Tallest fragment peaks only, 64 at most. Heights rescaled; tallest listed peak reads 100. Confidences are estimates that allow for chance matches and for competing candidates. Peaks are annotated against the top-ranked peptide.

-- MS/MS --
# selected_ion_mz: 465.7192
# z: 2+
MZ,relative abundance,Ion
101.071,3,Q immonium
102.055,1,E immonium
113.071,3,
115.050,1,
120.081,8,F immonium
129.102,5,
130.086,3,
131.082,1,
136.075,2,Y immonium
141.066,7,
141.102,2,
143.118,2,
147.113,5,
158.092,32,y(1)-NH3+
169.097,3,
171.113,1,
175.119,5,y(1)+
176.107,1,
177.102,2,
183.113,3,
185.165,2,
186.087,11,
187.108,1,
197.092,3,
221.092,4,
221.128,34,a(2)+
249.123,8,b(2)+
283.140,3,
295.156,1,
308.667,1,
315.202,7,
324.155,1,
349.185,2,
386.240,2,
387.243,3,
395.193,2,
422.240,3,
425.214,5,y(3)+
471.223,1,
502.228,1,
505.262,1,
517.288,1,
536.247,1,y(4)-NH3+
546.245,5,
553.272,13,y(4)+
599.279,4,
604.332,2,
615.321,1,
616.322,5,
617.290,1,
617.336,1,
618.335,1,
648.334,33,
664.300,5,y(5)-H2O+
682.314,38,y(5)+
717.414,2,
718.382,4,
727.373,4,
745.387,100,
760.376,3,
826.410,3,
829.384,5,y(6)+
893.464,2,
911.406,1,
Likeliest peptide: TFEQSYR - 99%
Chemical formula: C41H59N11O14
Calculated monoisotopic mass: 929.4243 Da
Precursor error: -0.5 ppm
Share of listed intensity explained: 38%
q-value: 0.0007
Order not fixed by the main ion series: S5-Y6

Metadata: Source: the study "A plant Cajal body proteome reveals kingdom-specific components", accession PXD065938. Sample species: Nicotiana benthamiana. Sample details: material: leaf nuclear fractions and isolated Cajal bodies; extract: fluorescence-activated sorted nuclei and particles, crosslink reversed; method: label-free, Orbitrap Exploris 480, top20 HCD; pooled peak list. The enzyme used for digestion was trypsin. Fragments with a clear isotope pattern were recalculated as singly charged ions.